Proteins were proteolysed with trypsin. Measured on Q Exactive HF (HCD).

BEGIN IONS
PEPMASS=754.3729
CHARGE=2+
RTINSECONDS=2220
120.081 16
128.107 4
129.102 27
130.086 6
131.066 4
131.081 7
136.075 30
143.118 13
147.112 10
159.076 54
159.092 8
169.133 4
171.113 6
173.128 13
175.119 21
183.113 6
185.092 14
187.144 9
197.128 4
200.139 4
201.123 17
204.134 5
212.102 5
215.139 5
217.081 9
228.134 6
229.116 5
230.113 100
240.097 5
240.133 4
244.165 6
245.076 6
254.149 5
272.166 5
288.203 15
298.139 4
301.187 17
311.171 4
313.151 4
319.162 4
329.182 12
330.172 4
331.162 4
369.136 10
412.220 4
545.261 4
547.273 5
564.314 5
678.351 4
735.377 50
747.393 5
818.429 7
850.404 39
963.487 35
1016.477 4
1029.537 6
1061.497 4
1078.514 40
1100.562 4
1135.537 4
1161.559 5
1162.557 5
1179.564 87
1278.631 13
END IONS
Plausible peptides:
- TGAVTDLDGNFEIR 0.99
PTMs: none; Elemental formula: C64H102N18O24; Explained intensity: 73%; Cleavages seen: 11 of 13; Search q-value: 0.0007
Interpreted peaks: 120.08: Imm-F, 131.08: a2, 143.12: internal AV-CO, 159.08: b2, 171.11: internal AV, 173.13: internal VT-CO, 175.12: y1, 183.11: internal VT-H2O, 201.12: internal VT, 212.10: b3-H2O, 217.08: internal TD, 228.13: internal GAV, 229.12: internal DL, 230.11: b3, 288.20: y2, 301.19: a4, 311.17: b4-H2O, 329.18: b4, 412.22: b5-H2O, 545.26: b6, 564.31: y4, 678.35: y5, 735.38: y6, 850.40: y7, 963.49: y8, 1061.50: y9-NH3, 1078.51: y9, 1161.56: y10-H2O, 1162.56: y10-H2O isotope, 1179.56: y10, 1278.63: y11